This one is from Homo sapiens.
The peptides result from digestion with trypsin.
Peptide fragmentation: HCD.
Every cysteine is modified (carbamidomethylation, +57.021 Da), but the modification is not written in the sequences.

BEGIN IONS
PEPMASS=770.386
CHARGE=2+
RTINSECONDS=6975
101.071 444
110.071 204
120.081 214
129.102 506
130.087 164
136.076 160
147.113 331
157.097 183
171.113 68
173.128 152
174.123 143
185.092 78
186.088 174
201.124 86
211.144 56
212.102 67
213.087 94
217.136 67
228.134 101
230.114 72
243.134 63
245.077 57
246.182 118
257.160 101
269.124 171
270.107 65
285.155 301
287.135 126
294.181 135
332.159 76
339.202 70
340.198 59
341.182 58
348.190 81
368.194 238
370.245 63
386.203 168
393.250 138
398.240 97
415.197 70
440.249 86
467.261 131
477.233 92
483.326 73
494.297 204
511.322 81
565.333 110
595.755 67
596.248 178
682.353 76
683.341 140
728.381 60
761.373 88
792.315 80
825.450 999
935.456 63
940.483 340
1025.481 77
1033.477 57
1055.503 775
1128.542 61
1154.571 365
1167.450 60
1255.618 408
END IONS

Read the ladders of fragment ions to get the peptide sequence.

The neutral mass of the precursor (m/z 770.386, 2+) is 1538.757 Da.

y series, C-terminal residue first, counted from water plus a proton (19.018):
y1 147.113: +128.095 = K
y2 246.182: +99.069 = V
y3 393.250: +147.068 = F
y4 494.297: +101.047 = T
y5 565.333: +71.036 = A
y7 825.450: +260.117 = a mass that would fit L/I + M(+15.99), or P + Y
y8 940.483: +115.033 = D
y9 1055.503: +115.020 = D
y10 1154.571: +99.068 = V
y11 1255.618: +101.047 = T
Remainder from the last y ion to MH+: 284.15 = a mass that would fit F + H, or Q + R

b fragments, read from the N-terminus, starting with one proton (1.007):
b ion 157.097: +156.090 = a mass that would fit R, or G + V
b ion 285.155: +128.058 = Q
b ion 386.203: +101.048 = T

So far the sequence reads [156.090]QTVDD[260.117]ATFVK, with masses in place of the unread parts.

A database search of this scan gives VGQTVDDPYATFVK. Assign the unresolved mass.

156.090 Da is VG, whose residues add up to 156.090.
260.117 Da is PY, whose residues add up to 260.116.
Calculated mass 1538.762 Da; observed 1538.757 Da.

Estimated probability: 99%
Peak labels:
101.07: imm(Q)
120.08: imm(F)
129.10: a2
130.09: y1-NH3
136.08: imm(Y)
147.11: y1
157.10: b2
173.13: int(TV-CO)
185.09: int(DP-CO)
186.09: int(GQ)
201.12: int(TV)
212.10: int(QT-H2O)
213.09: int(DP)
230.11: int(QT)
246.18: y2
257.16: a3
269.12: int(GQT-H2O)
285.16: b3
287.14: int(GQT)
332.16: int(PYA)
348.19: int(TFV)
368.19: b4-H2O
386.20: b4
393.25: y3
467.26: b5-H2O
494.30: y4
565.33: y5
683.34: y12-H2O^2
825.45: y7
940.48: y8
1055.50: y9
1154.57: y10
1255.62: y11